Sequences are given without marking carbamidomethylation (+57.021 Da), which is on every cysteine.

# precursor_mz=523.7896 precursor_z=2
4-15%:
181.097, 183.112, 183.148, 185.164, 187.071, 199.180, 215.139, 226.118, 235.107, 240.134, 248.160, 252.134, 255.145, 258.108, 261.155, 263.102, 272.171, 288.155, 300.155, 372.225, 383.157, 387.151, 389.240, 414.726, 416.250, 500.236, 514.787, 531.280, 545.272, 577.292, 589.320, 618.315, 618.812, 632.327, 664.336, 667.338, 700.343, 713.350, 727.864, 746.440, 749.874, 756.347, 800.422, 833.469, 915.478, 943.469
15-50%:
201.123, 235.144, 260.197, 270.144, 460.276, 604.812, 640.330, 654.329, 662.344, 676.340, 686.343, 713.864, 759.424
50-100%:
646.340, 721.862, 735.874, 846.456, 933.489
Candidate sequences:
* LSSLGEAELK (confidence 99%)
PTMs: none; Precursor mass error: -0.9 ppm; Explained intensity: 47%; Bonds covered: 8 of 9; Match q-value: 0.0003; Protein: leucine--tRNA ligase (CTHT_0067600, G0SGU5); Residues: 763-772; Measured neutral mass: 1045.565 Da
Labelled peaks: y8 = 846.46; y6 = 646.34; y9 = 933.49; b7-H2O = 640.33; b2 = 201.12; b3-H2O = 270.14; y7 = 759.42; y2 = 260.20; y4 = 460.28; b2-H2O = 183.11; y5 = 589.32; y8-H2O^2 = 414.73; y3 = 389.24; int LGE = 300.16; b3 = 288.16; int GE = 187.07; int GEAE = 387.15; parent-H2O^2 = 514.79; y9-H2O = 915.48; int GEA = 258.11

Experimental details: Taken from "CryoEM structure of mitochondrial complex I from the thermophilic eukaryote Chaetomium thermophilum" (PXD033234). Derived from Thermochaetoides thermophila. Experimental condition: material: purified mitochondrial complex I. The protein sample was treated with trypsin for digestion. Fragment spectra were generated by HCD and measured on Orbitrap Fusion Lumos.